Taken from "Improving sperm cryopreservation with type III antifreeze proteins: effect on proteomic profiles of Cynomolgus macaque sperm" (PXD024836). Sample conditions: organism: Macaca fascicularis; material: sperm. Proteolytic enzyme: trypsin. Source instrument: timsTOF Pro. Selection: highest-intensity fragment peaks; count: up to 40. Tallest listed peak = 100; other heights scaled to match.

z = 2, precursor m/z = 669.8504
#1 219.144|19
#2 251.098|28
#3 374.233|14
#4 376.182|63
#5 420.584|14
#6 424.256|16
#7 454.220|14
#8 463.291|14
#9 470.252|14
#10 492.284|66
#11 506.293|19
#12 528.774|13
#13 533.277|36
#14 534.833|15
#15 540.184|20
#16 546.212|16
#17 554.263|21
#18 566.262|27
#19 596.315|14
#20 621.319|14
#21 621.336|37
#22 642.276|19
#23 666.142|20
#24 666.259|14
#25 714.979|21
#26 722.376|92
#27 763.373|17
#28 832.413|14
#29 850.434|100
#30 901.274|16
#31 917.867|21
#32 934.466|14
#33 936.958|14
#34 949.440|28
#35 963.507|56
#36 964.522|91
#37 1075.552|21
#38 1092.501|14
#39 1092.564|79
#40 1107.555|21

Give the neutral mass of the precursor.
Multiplying (m/z − 1.00728) by 2 gives a neutral mass of 1337.686 Da.

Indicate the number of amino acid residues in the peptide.
Peptide length = 11 residues.

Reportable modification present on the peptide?
Modifications to report: none.

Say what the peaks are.
m/z 492.284: y4
m/z 621.336: y5
m/z 722.376: y6
m/z 850.434: y7
m/z 963.507: y8
m/z 1092.564: y9
m/z 596.315: y10++
m/z 376.182: b3
m/z 832.413: y7-H2O
m/z 1075.552: y9-NH3
m/z 219.144: a2

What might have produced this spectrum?
  FVELQTEFGLR	almost certain